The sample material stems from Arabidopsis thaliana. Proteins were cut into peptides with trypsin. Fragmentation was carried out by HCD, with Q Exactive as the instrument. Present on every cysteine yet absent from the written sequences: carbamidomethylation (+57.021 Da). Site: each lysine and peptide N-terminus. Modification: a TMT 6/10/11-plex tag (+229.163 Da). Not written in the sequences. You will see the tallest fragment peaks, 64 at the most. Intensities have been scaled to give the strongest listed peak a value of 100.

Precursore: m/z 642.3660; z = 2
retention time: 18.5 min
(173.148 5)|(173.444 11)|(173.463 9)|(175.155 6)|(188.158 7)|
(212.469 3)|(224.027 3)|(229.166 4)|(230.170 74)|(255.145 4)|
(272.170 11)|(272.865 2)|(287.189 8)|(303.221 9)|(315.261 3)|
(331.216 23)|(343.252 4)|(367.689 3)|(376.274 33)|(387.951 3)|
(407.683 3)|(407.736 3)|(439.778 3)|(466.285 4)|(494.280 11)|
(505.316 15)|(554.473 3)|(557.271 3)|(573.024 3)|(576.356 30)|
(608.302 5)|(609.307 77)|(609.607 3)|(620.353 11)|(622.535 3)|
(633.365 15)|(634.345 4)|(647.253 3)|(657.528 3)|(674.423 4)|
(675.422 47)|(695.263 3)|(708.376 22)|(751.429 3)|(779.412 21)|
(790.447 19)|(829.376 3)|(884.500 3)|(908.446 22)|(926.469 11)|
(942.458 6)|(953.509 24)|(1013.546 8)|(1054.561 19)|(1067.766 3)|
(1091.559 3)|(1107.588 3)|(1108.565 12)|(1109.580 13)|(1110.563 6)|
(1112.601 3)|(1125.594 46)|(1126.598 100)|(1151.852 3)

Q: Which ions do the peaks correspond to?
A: 376.274 y_1 +K; 505.316 y_2 +E; 576.356 y_3 +A; 675.422 y_4 +V; 790.447 y_5 +D; 953.509 y_6 +Y; 331.216 b_1 +T; 494.280 b_2 +Y; 609.307 b_3 +D; 708.376 b_4 +V; 779.412 b_5 +A; 908.446 b_6 +E; 303.221 a_1; 466.285 a_2; 633.365 prec-H2O 2+; 230.170 tag ion

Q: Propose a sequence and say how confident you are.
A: TYDVAEK
Confidence: confident
Not ruled out: nothing close
Likely also present: ILANGGEEPR/2 at m/z 642.86, with 272.170 y_2; 829.376 y_8; 884.500 b_7; 942.458 y_9; 1013.546 b_8